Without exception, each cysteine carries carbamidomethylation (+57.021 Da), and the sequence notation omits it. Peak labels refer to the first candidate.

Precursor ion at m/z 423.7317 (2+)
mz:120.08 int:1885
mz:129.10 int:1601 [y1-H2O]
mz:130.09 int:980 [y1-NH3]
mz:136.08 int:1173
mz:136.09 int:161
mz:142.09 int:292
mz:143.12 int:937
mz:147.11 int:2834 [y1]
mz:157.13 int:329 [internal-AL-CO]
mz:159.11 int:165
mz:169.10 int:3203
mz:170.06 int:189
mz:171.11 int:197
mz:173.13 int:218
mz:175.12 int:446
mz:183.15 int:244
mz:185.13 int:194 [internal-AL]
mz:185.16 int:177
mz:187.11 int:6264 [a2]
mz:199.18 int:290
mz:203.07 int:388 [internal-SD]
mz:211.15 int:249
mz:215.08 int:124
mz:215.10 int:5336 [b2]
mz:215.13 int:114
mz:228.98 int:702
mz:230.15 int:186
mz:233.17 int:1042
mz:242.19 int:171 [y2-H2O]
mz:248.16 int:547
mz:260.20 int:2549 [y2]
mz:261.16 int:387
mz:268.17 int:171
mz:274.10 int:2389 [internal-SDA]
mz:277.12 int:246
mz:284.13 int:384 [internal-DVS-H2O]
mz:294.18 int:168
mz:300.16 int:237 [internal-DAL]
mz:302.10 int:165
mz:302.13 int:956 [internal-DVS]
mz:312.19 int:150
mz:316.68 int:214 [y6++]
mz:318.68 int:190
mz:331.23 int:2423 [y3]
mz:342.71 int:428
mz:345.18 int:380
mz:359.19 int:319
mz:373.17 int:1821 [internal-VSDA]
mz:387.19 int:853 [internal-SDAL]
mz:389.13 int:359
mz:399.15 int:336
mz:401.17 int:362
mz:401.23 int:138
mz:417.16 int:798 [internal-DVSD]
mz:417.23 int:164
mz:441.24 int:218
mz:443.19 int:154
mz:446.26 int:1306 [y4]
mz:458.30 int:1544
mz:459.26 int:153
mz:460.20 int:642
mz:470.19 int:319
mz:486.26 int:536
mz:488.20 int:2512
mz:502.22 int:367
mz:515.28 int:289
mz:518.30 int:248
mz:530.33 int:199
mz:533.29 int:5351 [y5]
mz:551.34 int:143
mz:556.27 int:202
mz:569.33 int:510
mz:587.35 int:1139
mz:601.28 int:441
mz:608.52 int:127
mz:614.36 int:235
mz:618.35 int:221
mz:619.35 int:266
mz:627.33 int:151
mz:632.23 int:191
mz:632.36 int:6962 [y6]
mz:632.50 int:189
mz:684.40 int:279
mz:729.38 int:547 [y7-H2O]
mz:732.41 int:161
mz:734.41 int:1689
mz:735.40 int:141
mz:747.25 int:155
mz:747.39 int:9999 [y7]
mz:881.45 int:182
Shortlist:
- VDVSDALK	very strong, 99%
PTMs: none | Molecular formula: C36H63N9O14 | Theoretical neutral mass: 845.4494 Da | Mass error: -0.7 ppm | Observed mass: 845.449 Da | Stretches of unproven order: none

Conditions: Cleaved with trypsin. The measurements used Orbitrap Exploris 480 as the mass spectrometer and HCD for fragmentation.